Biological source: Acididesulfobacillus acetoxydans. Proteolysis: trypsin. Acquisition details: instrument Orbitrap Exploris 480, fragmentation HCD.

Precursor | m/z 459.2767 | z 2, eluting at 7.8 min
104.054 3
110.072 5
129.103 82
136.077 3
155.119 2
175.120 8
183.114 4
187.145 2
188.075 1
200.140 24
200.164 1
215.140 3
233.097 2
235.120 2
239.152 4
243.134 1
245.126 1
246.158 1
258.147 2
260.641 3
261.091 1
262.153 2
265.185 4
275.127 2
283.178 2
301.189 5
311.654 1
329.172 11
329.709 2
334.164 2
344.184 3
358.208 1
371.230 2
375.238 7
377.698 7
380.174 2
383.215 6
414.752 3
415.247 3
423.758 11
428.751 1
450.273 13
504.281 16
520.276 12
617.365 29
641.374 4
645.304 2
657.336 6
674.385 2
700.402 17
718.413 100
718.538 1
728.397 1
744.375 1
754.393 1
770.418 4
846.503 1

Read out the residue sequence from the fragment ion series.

With m/z 459.2767 and charge 2+, the precursor has a neutral mass of 916.539 Da.

y series, read from the C-terminus, starting from water plus a proton (19.018):
y1 175.120: +156.102 = R
y2 262.153: +87.033 = S
y3 375.238: +113.085 = L/I
y4 504.281: +129.043 = E
y5 617.365: +113.084 = L/I
y6 718.413: +101.048 = T
y7 846.503: +128.090 = K
Between the last y ion and the whole peptide (MH+): 71.04 = A

b series, reading in from the N-terminus, initial value a proton (1.007):
b2 200.140: +199.133 = a gap that may be A + K (this step gives no order)
b3 301.189: +101.049 = T

This spectrum was matched to AKTLEISR, which has a computed mass of 916.534 Da. The ladders do not distinguish L from I.

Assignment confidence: confident, 99%
Fragment ions:
718.41 → y6
617.37 → y5
200.14 → b2
700.40 → y6-H2O
504.28 → y4
450.27 → prec-H2O++
423.76 → y7++
175.12 → y1
375.24 → y3
301.19 → b3
183.11 → b2-NH3
414.75 → y7-H2O++
215.14 → int. TL
415.25 → y7-NH3++
344.18 → int. TLE
262.15 → y2
283.18 → b3-H2O
187.15 → int. TL-CO
846.50 → y7
245.13 → y2-NH3
358.21 → y3-NH3
243.13 → int. LE